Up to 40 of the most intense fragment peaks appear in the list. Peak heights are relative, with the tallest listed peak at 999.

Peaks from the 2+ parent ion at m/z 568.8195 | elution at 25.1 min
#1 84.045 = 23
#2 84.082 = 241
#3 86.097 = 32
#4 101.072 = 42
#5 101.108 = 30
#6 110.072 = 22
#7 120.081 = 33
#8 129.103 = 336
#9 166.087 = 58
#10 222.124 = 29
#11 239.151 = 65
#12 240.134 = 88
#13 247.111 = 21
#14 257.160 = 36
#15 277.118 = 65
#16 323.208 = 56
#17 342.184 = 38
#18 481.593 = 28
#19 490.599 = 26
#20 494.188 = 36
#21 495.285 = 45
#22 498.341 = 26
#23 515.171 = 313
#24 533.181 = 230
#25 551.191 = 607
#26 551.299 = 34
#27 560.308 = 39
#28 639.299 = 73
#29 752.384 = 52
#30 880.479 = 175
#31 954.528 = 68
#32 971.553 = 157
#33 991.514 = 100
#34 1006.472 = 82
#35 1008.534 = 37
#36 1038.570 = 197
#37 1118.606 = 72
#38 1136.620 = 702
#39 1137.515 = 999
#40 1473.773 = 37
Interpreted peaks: 84.045 [immonium E-H2O] | 84.082 [immonium K-NH3] | 86.097 [immonium L/I] | 101.072 [immonium Q] | 101.108 [a1] | 120.081 [immonium F] | 166.087 [y1] | 239.151 [b2-H2O] | 240.134 [b2-NH3] | 257.160 [b2] | 277.118 [y2-H2O] | 498.341 [b4] | 560.308 [precursor-NH3++] | 639.299 [y5] | 752.384 [y6] | 880.479 [y7] | 954.528 [b8-NH3] | 971.553 [b8] | 991.514 [y8-NH3] | 1008.534 [y8]
Candidates, best first:
1) KQKISKEEF (fairly confident)
2) KQLKDKTEF (doubtful)
More than one sequence is compatible with the scan.
Modifications: none | Formula: C51H85N13O16 | Monoisotopic mass: 1135.6237 Da | Explained intensity: 27% | Backbone bonds with an ion: 5 of 8 | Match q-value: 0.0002 | Measured neutral mass: 1135.624 Da | Order not shown by the fragments: S5-E8

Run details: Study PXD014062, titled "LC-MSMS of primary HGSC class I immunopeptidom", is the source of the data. Taxonomy: Homo sapiens. These are peptides measured without any protease digest. Data acquired on Q Exactive HF.